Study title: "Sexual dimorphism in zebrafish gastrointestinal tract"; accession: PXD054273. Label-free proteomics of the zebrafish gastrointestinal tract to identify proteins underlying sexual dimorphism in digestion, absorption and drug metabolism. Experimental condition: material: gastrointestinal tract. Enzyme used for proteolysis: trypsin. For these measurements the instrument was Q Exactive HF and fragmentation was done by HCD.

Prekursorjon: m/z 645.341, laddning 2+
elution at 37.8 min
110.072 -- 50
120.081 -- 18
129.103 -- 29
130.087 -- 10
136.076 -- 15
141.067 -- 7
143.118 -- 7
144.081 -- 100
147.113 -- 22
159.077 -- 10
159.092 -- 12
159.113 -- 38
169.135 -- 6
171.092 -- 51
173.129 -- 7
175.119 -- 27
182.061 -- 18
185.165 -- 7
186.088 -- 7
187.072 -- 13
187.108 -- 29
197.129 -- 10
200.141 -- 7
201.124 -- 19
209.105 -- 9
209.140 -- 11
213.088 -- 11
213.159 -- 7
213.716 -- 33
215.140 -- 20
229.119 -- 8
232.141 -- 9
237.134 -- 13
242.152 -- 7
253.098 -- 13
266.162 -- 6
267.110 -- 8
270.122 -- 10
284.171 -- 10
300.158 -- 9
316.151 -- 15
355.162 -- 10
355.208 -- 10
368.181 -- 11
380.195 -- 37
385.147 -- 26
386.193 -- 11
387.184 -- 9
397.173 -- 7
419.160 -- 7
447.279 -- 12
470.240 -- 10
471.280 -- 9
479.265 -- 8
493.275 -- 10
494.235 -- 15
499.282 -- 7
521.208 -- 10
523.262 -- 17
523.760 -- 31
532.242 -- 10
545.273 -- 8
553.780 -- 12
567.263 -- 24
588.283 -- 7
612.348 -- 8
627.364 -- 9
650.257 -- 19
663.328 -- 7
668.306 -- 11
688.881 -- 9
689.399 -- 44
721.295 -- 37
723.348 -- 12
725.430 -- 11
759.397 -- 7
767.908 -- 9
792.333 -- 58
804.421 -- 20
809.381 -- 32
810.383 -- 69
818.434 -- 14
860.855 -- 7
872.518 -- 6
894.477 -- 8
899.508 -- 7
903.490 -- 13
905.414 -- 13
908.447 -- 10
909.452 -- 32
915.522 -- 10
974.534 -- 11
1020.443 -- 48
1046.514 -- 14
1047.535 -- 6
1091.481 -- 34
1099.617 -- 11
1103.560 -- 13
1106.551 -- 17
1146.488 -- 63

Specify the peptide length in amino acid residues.
12 residues in total.

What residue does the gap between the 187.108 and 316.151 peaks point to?
Between the peaks lies a gap of 129.043, matching glutamate (E), for which the residue mass is 129.043.

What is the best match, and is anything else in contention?
SVEAVDPVFQAK (confidence 0.99)

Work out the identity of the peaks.
689.40 (y6) | 159.11 (a2) | 129.10 (y1-H2O) | 187.11 (b2) | 147.11 (y1) | 804.42 (y7) | 201.12 (y2-NH3) | 120.08 (immonium F) | 316.15 (b3) | 903.49 (y8) | 1103.56 (y10) | 974.53 (y9) | 130.09 (y1-NH3) | 493.28 (y4) | 387.18 (b4) | 479.27 (y9-NH3²⁺) | 200.14 (y2-H2O)

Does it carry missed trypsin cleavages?
No missed sites.